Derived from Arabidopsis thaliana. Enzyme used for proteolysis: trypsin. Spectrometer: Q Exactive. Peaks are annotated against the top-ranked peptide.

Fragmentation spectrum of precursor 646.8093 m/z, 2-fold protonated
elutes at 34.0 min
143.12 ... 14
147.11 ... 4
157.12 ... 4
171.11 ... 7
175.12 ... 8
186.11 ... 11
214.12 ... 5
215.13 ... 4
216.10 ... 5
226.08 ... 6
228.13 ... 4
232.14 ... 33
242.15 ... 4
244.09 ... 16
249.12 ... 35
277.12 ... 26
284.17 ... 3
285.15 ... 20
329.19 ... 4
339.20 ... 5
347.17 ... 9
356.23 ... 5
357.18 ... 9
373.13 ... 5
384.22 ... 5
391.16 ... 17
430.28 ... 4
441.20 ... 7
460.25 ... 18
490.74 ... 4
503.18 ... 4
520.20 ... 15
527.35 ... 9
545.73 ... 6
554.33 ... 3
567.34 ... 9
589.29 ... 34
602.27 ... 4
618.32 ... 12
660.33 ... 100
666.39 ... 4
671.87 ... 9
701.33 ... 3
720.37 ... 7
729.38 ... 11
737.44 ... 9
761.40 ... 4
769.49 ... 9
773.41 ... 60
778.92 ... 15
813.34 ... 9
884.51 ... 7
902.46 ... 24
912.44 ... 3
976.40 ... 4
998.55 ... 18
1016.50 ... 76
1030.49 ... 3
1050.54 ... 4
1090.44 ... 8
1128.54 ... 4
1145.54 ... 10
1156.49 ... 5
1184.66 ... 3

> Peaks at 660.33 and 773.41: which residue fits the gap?
Difference 113.08, in line with leucine or isoleucine (L/I) (residue mass 113.08).

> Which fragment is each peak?
175.12 = y1 +R | 232.14 = y2 +G | 347.17 = y3 +D | 460.25 = y4 +I | 589.29 = y5 +E | 660.33 = y6 +A | 773.41 = y7 +L | 902.46 = y8 +E | 1016.50 = y9 +N | 1145.54 = y10 +E | 277.12 = b2 +FE | 391.16 = b3 +N | 520.20 = b4 +E | 503.18 = b4-NH3 | 249.12 = a2 | 216.10 = internal-EN-CO | 226.08 = internal-EN-H2O | 244.09 = internal-EN | 357.18 = internal-NEL | 373.13 = internal-ENE

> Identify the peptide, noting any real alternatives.
FENELAEIDGR, 99%

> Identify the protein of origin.
Coiled-coil protein (C24_LOCUS10909, A0A5S9X7I1), residues 100 to 110 (shared; other genes: 2).

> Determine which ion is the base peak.
The peak at m/z 660.33 belongs to y6, i.e. the last 6 residues (AEIDGR), charge 1+.